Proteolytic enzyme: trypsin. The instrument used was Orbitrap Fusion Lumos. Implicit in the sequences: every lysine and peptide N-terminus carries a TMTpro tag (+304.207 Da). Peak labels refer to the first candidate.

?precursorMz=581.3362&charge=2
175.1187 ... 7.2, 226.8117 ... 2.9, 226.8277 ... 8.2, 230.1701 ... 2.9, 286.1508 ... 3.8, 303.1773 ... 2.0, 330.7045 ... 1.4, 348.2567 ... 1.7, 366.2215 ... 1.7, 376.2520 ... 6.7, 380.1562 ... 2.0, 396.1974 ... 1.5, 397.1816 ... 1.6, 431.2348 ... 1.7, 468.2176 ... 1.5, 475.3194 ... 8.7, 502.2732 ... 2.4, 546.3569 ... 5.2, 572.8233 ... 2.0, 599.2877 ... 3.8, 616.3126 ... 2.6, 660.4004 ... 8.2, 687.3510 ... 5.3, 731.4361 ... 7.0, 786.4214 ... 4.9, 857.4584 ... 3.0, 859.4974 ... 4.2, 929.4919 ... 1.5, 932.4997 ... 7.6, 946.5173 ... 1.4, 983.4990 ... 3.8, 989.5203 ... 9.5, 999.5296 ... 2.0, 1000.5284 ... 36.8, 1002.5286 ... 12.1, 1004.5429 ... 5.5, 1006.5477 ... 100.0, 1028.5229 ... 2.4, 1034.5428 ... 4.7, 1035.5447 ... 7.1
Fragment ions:
y1: 175.12
y2: 303.18
y3: 431.23
y4: 502.27
y5: 616.31
y6: 687.35
y7: 786.42
b1: 376.25
b2: 475.32
b3: 546.36
b4: 660.40
b5: 731.44
b6: 859.50
y2-NH3: 286.15
y5-NH3: 599.29
a1: 348.26
precursor-NH3++: 572.82
Suggested sequence: AVANAQQR
Conf.: confident, 99%
Modifications: only the fixed ones
Formula: C42[13C]7H85N15[15N]2O15
Mass error: -0.7 ppm
Share of listed intensity explained: 26%
Bond coverage: 7 of 7
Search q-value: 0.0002
Measured neutral mass: 1160.658 Da